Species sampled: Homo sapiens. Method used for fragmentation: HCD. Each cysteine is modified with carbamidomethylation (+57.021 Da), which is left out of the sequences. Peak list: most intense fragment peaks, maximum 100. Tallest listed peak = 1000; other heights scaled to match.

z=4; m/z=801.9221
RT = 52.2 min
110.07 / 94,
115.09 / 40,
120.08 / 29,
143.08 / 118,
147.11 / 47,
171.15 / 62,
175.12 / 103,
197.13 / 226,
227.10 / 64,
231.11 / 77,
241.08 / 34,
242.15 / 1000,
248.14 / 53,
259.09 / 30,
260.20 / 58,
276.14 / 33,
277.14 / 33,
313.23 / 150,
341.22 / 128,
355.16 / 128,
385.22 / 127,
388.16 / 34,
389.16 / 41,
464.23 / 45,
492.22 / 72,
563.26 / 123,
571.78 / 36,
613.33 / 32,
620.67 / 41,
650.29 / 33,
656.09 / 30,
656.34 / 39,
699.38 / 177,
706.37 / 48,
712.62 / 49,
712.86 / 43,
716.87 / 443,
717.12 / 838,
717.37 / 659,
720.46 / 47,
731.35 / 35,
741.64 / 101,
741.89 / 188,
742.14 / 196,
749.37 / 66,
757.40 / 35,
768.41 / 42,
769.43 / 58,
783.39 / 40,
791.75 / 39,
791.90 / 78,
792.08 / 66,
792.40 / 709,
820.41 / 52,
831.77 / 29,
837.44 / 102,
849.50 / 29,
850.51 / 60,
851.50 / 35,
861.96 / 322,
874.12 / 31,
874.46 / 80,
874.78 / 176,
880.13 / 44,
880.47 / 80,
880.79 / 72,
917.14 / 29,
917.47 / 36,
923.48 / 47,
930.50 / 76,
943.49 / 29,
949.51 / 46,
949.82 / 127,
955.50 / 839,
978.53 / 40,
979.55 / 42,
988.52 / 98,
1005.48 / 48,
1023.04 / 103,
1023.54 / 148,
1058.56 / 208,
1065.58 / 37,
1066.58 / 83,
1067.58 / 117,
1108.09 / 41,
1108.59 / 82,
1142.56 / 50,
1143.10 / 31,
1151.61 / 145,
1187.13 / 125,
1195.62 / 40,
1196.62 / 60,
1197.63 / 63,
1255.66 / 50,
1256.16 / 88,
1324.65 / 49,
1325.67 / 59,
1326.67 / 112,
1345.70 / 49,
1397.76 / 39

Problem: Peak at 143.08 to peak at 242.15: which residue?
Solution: The distance between the peaks is 99.07, which fits the residue mass of valine (V), 99.07.

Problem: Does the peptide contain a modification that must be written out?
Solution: Modifications to report: none.

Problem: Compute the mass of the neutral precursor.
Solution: Multiplying (m/z − 1.00728) by 4 gives a neutral mass of 3203.659 Da.

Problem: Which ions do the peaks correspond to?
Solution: 175.12 [y1 +R], 613.33 [y5], 769.43 [y6 +R], 385.22 [y6^2+], 1397.76 [y11], 699.38 [y11^2+], 861.96 [y14^2+ +PLD], 930.50 [y15^2+ +H], 620.67 [y15^3+], 1023.04 [y17^2+ +GQ], 1058.56 [y18^2+ +A], 1108.09 [y19^2+ +V], 1151.61 [y20^2+ +S], 1187.13 [y21^2+ +A], 791.75 [y21^3+], 1255.66 [y22^2+ +H], 837.44 [y22^3+], 880.13 [y23^3+ +Q], 955.50 [y25^3+ +PE], 988.52 [y26^3+ +V], 741.64 [y26^4+], 143.08 [b2 +AA], 242.15 [b3 +V], 341.22 [b4 +V], 1345.70 [b14], 741.89 [b15^2+ +H], 1143.10 [y20-NH3^2+], 115.09 [a2], 313.23 [a4], 355.16 [internal-PEQ], 492.22 [internal-PEQH], 563.26 [internal-PEQHA], 650.29 [internal-PEQHAS], 110.07 [imm. H], 120.08 [imm. F], 792.08 [y21^3+ isotope], 880.47 [y23^3+ isotope], 1023.54 [y17^2+ isotope], 1108.59 [y19^2+ isotope], 1256.16 [y22^2+ isotope]

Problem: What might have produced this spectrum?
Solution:
1) AAVVPEQHASVAGQHPLDWLLTDRGPFHR | firm